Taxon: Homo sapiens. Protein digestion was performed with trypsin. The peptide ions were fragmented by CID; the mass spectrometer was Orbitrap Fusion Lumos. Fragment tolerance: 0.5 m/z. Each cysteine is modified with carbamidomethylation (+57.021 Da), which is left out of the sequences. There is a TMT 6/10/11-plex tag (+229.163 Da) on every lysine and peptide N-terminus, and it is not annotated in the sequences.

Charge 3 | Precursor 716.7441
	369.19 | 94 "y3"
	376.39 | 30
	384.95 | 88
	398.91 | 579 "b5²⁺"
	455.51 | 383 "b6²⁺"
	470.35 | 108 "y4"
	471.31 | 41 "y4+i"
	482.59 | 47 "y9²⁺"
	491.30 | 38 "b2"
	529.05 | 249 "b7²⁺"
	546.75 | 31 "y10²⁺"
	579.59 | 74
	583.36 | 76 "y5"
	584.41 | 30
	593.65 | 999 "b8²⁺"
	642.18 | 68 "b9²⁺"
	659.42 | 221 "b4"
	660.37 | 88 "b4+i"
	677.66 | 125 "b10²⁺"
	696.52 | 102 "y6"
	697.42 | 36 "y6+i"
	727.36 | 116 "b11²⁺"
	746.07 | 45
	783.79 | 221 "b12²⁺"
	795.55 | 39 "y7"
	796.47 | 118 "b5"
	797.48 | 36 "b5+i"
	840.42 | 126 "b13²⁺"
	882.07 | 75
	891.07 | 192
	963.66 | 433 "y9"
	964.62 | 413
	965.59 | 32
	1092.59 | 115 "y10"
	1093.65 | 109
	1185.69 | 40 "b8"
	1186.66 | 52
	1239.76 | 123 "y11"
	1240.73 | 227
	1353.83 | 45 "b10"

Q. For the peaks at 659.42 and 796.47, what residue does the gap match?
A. The gap is 137.05, which matches histidine (H), residue mass 137.06.

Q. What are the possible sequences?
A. NFPAHIFEPAVLLTPPR
Match probability: 0.99

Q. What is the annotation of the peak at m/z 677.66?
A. m/z 677.66, ion b10²⁺, the first 10 residues (NFPAHIFEPA), charge 2+.

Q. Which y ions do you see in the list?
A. y3, y4, y5, y6, y7, y9, y10 and y11.

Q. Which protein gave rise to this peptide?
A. Spindle and centriole-associated protein 1 (SPICE1, Q8N0Z3), residues 524 to 540.

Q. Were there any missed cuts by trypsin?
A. It has none.